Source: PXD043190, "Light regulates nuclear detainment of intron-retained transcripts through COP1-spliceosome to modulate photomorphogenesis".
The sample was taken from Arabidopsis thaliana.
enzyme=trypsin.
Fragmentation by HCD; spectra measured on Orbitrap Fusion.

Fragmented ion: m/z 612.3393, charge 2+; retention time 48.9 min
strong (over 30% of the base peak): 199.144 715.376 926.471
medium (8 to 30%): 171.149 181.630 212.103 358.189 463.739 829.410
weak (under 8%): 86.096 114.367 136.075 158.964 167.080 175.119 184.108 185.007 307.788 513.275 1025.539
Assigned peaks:
175.119,y1 +R
715.376,y6
358.189,y6++
829.410,y7 +N
926.471,y8 +P
463.739,y8++
1025.539,y9 +V
513.275,y9++
199.144,b2 +VV
171.149,a2
184.108,int PN-CO
212.103,int PN
Suggested sequence: VVVPNPETVNR, secure, 99%
Mods: none | Calculated monoisotopic mass: 1222.6670 Da | Error: -2.4 ppm | Share of listed intensity explained: 88% | Bonds covered: 5 of 10 | Specificity: one end was not made by the enzyme